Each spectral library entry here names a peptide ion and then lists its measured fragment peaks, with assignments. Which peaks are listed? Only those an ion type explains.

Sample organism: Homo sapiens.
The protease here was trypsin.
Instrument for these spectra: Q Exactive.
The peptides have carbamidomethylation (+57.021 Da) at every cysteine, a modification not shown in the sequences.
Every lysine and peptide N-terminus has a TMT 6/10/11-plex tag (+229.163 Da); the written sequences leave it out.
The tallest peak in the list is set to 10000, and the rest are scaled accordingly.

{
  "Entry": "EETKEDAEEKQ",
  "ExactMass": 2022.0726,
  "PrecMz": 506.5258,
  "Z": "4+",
  "ions": [[147.076, 1687, "y1"], [230.170, 10000, "cleaved tag"], [331.218, 499, "a1"], [359.212, 1169, "b1"], [464.778, 508, "b4-H2O^2+"], [473.784, 2137, "b4^2+"], [487.307, 1146, "y2-NH3"], [488.255, 1211, "b2"], [504.334, 2421, "y2"], [538.305, 1354, "b5^2+"], [595.818, 8848, "b6^2+"], [615.366, 640, "y3-H2O"], [631.336, 982, "b7^2+"], [633.376, 958, "y3"], [695.858, 803, "b8^2+"]]
}
Match probability: 99%